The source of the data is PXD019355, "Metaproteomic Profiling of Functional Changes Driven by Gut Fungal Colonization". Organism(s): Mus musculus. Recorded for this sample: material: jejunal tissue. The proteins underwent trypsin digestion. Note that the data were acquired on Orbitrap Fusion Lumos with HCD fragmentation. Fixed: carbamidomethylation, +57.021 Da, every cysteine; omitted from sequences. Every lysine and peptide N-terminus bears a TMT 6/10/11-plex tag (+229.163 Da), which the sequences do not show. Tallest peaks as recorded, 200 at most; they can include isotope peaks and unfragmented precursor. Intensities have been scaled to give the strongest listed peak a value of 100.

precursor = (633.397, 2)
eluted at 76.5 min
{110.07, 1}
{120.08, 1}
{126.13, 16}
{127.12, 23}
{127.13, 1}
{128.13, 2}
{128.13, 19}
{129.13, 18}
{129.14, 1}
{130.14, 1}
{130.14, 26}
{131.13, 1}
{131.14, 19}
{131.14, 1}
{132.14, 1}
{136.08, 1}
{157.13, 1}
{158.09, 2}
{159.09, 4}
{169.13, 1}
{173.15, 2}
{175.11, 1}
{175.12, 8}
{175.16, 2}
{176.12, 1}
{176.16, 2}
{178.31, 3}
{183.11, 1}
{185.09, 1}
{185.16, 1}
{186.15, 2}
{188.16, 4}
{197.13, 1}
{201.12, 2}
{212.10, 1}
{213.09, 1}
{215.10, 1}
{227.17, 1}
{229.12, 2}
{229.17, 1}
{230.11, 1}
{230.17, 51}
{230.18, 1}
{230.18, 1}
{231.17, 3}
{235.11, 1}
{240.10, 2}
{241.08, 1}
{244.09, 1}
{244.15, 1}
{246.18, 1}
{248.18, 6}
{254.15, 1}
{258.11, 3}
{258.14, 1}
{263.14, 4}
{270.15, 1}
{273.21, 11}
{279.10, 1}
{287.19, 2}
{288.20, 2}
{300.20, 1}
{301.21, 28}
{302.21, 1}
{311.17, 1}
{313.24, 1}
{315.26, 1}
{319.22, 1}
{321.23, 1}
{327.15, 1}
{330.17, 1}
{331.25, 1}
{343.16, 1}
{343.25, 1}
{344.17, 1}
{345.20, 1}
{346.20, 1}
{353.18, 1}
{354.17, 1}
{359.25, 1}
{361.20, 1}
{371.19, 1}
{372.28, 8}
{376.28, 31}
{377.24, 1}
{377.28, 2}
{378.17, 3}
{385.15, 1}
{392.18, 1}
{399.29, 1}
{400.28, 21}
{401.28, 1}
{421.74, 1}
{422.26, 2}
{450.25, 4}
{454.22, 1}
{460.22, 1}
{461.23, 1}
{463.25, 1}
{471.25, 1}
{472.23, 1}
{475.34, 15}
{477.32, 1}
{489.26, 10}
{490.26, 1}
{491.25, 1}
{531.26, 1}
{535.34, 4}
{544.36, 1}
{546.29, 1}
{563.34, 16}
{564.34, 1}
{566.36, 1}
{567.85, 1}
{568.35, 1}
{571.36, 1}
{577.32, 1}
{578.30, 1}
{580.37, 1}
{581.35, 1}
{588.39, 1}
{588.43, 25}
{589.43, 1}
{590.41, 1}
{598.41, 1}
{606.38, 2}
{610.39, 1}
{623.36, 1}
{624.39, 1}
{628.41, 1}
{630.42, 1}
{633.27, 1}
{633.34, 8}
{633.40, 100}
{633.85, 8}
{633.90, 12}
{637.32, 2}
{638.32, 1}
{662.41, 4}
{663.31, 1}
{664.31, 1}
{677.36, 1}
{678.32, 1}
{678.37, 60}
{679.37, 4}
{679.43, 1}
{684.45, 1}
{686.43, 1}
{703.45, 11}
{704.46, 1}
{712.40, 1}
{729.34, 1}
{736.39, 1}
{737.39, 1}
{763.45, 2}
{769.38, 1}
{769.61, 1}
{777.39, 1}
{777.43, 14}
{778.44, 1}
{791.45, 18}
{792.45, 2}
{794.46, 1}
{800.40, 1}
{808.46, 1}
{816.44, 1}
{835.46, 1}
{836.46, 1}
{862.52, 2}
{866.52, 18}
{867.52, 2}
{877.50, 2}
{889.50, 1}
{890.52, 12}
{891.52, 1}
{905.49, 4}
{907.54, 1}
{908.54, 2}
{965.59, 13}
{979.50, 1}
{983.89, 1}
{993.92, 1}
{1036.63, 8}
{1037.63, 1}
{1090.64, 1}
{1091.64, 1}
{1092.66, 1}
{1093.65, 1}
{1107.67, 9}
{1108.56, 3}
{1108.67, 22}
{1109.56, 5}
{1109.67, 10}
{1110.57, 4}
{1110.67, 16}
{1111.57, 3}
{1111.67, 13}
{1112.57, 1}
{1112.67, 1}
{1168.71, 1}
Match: AVYDIVK, very strong
Formula: C54[13C]8H102N10[15N]2O15
Explained intensity: 68%
Bonds covered: 6 of 6
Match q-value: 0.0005
Source protein: Erlin-2 (Erlin2, Q8BFZ9)
Protein positions: 99-105
Neutral mass: 1264.779 Da
Cleavage: one end was not made by the enzyme
Peak labels: 126.13 [reporter ion]; 127.12 [reporter ion]; 127.13 [reporter ion]; 128.13 [reporter ion]; 128.13 [reporter ion]; 129.13 [reporter ion]; 129.14 [reporter ion]; 130.14 [reporter ion]; 130.14 [reporter ion]; 131.13 [reporter ion]; 131.14 [reporter ion]; 131.14 [reporter ion]; 132.14 [reporter ion iso1]; 136.08 [imm. Y]; 201.12 [int DI-CO]; 229.12 [int DI]; 230.17 [cleaved tag]; 231.17 [cleaved tag iso1]; 263.14 [int VY]; 273.21 [a1]; 279.10 [int YD]; 301.21 [b1]; 302.21 [b1 iso1]; 359.25 [y1-NH3]; 372.28 [a2]; 376.28 [y1]; 377.28 [y1 iso1]; 378.17 [int VYD]; 392.18 [int YDI]; 400.28 [b2]; 401.28 [b2 iso1]; 475.34 [y2]; 491.25 [int VYDI]; 535.34 [a3]; 563.34 [b3]; 564.34 [b3 iso1]; 588.43 [y3]; 589.43 [y3 iso1]; 624.39 [parent-H2O++]; 633.40 [parent++]; 633.90 [parent++ iso1]; 678.37 [b4]; 679.37 [b4 iso1]; 686.43 [y4-NH3]; 703.45 [y4]; 704.46 [y4 iso1]; 763.45 [a5]; 791.45 [b5]; 792.45 [b5 iso1]; 862.52 [a6]; 866.52 [y5]; 867.52 [y5 iso1]; 890.52 [b6]; 891.52 [b6 iso1]; 965.59 [y6]